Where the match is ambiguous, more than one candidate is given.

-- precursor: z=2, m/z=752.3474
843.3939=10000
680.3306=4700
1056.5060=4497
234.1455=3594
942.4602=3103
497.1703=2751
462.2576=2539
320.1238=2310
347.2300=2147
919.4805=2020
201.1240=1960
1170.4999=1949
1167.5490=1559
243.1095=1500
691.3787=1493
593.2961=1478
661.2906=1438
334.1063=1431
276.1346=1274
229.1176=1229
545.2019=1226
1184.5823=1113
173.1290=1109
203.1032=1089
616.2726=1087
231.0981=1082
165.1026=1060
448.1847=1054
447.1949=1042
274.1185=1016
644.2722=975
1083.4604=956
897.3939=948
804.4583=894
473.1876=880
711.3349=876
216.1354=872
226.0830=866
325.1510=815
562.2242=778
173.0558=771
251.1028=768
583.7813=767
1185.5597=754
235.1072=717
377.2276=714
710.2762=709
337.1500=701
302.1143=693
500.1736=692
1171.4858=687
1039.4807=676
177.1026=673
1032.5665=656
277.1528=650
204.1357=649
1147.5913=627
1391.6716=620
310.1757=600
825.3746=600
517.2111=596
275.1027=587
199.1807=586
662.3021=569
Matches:
1) DGFQNVYSMDISK - high
Modifications: none
Monoisotopic mass: 1502.6711 Da
Precursor error: +6.0 ppm
Share of listed intensity explained: 66%
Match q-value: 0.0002
Residues the ladder does not order: D1-G2, S12-K13
Interpreted peaks: 173.0558 b2; 173.1290 internal-IS-CO; 201.1240 internal-IS; 216.1354 y2-H2O; 229.1176 internal-DI; 234.1455 y2; 243.1095 internal-QN; 251.1028 internal-YS; 276.1346 internal-FQ; 302.1143 b3-H2O; 320.1238 b3; 334.1063 internal-SMD; 347.2300 y3; 447.1949 internal-SMDI; 448.1847 b4; 462.2576 y4; 497.1703 internal-YSMD; 545.2019 b5-NH3; 562.2242 b5; 583.7813 y10-H2O²⁺; 593.2961 y5; 644.2722 b6-NH3; 661.2906 b6; 680.3306 y6; 825.3746 y7-H2O; 843.3939 y7; 942.4602 y8; 1039.4807 y9-NH3; 1056.5060 y9; 1167.5490 y10-NH3

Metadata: Experimental condition: organism: Plasmodium falciparum; strain: NF54; extract: streptavidin pull-down of biotinylated proteins; method: nanoLC-MS/MS Orbitrap Exploris 480 DDA positive mode. The digesting enzyme was trypsin. Fragmentation by HCD.